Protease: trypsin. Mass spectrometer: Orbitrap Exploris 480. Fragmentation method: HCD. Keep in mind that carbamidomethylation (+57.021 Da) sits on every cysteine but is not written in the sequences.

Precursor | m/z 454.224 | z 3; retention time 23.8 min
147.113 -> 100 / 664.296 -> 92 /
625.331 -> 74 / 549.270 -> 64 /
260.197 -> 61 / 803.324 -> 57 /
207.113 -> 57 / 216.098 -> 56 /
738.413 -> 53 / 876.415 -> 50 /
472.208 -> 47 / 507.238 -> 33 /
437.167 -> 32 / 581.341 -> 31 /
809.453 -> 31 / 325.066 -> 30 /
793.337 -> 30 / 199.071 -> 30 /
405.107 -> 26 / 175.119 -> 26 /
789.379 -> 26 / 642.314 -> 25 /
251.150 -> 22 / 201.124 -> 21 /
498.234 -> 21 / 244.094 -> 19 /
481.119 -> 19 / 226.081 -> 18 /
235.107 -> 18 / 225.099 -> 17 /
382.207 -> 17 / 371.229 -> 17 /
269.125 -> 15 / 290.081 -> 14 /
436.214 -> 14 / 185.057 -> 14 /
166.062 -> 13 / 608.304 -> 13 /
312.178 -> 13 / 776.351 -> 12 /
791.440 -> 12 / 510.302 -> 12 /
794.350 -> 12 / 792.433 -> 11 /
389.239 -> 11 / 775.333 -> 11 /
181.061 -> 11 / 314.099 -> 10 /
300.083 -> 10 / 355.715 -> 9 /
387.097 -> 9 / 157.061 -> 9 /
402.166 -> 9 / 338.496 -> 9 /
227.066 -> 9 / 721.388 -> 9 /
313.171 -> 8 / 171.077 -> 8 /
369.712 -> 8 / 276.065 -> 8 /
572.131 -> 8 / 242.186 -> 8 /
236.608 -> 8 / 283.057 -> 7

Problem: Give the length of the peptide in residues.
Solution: It contains 11 residues.

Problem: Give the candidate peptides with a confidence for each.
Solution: AYIHSFGICHR
Posterior probability: 0.99
Next best: none

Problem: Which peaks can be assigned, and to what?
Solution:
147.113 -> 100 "?" / 664.296 -> 92 "?" /
625.331 -> 74 "?" / 549.270 -> 64 "?" /
260.197 -> 61 "?" / 803.324 -> 57 "?" /
207.113 -> 57 "a2" / 216.098 -> 56 "?" /
738.413 -> 53 "?" / 876.415 -> 50 "y7" /
472.208 -> 47 "y3" / 507.238 -> 33 "y8++" /
437.167 -> 32 "?" / 581.341 -> 31 "?" /
809.453 -> 31 "?" / 325.066 -> 30 "?" /
793.337 -> 30 "?" / 199.071 -> 30 "?" /
405.107 -> 26 "?" / 175.119 -> 26 "y1" /
789.379 -> 26 "y6" / 642.314 -> 25 "y5" /
251.150 -> 22 "?" / 201.124 -> 21 "?" /
498.234 -> 21 "y8-H2O++" / 244.094 -> 19 "?" /
481.119 -> 19 "?" / 226.081 -> 18 "?" /
235.107 -> 18 "b2" / 225.099 -> 17 "?" /
382.207 -> 17 "?" / 371.229 -> 17 "?" /
269.125 -> 15 "?" / 290.081 -> 14 "?" /
436.214 -> 14 "?" / 185.057 -> 14 "?" /
166.062 -> 13 "?" / 608.304 -> 13 "?" /
312.178 -> 13 "y2" / 776.351 -> 12 "?" /
791.440 -> 12 "?" / 510.302 -> 12 "?" /
794.350 -> 12 "?" / 792.433 -> 11 "?" /
389.239 -> 11 "?" / 775.333 -> 11 "?" /
181.061 -> 11 "?" / 314.099 -> 10 "?" /
300.083 -> 10 "?" / 355.715 -> 9 "?" /
387.097 -> 9 "?" / 157.061 -> 9 "?" /
402.166 -> 9 "?" / 338.496 -> 9 "y8+++" /
227.066 -> 9 "?" / 721.388 -> 9 "?" /
313.171 -> 8 "?" / 171.077 -> 8 "?" /
369.712 -> 8 "?" / 276.065 -> 8 "?" /
572.131 -> 8 "?" / 242.186 -> 8 "?" /
236.608 -> 8 "y3++" / 283.057 -> 7 "?"